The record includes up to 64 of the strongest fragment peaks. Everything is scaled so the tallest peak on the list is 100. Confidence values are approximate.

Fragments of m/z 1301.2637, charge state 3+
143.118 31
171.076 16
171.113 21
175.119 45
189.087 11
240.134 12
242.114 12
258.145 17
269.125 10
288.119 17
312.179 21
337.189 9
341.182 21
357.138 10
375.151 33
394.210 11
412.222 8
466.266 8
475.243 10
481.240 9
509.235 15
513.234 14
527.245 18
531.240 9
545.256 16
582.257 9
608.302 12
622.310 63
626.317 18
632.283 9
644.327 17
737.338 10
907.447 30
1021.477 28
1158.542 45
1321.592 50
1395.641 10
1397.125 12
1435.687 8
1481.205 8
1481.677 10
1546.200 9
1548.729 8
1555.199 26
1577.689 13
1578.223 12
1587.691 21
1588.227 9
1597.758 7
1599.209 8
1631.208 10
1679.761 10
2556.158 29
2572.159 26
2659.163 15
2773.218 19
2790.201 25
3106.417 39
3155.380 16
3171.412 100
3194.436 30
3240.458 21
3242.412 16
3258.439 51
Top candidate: GLSTADVSPNGIMSPFDESM[Oxidation]TSLNLYHNGIDFYHR (prob. 0.65); GLSTADVSPNGIM[Oxidation]SPFDESMTSLNLYHNGIDFYHR (prob. 0.30)
The fragments leave the site open.
From protein: Aryl-phospho-beta-D-glucosidase BglH (bglH, P40740)
Protein's organism: Bacillus subtilis
Precursor neutral mass: 3900.769 Da
Marked peaks under the best match:
y1	175.119
y2	312.179
y3	475.243
y4	622.310
y5	737.338
y7	907.447
y8	1021.477
y9	1158.542
y10	1321.592
y12	1548.729
y21	2572.159
y22	2659.163
y23	2790.201
y23²⁺	1395.641
y27	3171.412
y28	3258.439
b2	171.113
b3	258.145
b6	545.256
b7	644.327
y23-NH3	2773.218
y27-NH3²⁺	1577.689
y28-H2O	3240.458
b3-H2O	240.134
b4-H2O	341.182
b5-H2O	412.222
b6-H2O	527.245
b7-H2O	626.317
a2	143.118
int(ST-H2O)	171.076
int(ST)	189.087
int(PNG)	269.125
int(TAD)	288.119
int(STAD)	375.151

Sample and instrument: The material is from Bacillus subtilis subsp. subtilis str. 168. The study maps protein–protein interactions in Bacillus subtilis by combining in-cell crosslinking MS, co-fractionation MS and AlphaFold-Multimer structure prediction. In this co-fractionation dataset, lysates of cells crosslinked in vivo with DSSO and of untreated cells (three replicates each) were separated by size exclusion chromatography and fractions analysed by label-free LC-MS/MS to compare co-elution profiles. Conditions of this sample: strain: 168. The peptides come from proteins digested with trypsin. The experiment used Q Exactive as its mass spectrometer.